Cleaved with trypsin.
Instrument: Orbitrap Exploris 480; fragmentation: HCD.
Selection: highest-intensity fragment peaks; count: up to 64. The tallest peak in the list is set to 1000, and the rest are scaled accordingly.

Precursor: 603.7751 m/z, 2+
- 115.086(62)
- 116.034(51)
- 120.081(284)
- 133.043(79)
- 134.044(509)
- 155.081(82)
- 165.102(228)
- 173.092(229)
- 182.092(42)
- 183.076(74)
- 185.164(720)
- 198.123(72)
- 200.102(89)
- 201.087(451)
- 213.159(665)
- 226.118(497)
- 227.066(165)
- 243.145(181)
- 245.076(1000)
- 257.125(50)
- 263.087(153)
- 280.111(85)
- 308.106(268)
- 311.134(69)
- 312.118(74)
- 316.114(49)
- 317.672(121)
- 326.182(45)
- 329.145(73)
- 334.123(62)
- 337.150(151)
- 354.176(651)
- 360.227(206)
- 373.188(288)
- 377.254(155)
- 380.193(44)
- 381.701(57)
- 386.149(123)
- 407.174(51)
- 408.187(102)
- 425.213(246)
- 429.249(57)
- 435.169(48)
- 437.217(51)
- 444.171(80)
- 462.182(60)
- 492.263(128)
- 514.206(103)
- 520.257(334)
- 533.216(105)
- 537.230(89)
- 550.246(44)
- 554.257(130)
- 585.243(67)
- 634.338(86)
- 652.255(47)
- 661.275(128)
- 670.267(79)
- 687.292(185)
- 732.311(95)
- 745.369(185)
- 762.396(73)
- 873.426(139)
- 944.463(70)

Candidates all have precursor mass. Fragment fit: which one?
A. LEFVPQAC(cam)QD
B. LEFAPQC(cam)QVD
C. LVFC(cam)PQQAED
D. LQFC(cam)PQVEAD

Answer: C
Matching b and y ions: 1 for A, 1 for B, 11 for C and 3 for D.

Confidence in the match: firm, 99%
Annotation: y1-H2O at 116.034 | immonium F at 120.081 | immonium C(cam) at 133.043 | y1 at 134.044 | int(AE-CO) at 173.092 | int(AE-H2O) at 183.076 | a2 at 185.164 | int(PQ-CO) at 198.123 | int(QA) at 200.102 | int(AE) at 201.087 | b2 at 213.159 | int(PQ) at 226.118 | y2-H2O at 245.076 | int(QQ) at 257.125 | y2 at 263.087 | int(FC(cam)-CO) at 280.111 | int(FC(cam)) at 308.106 | int(QAE-H2O) at 311.134 | y3-H2O at 316.114 | int(QAE) at 329.145 | y3 at 334.123 | int(PQQ) at 354.176 | b3 at 360.227 | int(C(cam)PQ) at 386.149 | int(VFC(cam)) at 407.174 | int(PQQA) at 425.213 | y4-H2O at 444.171 | y4 at 462.182 | a4 at 492.263 | int(C(cam)PQQ) at 514.206 | b4 at 520.257 | int(FC(cam)PQ) at 533.216 | int(PQQAE) at 554.257 | y6-NH3 at 670.267 | y6 at 687.292 | b6 at 745.369 | b7 at 873.426 | b8 at 944.463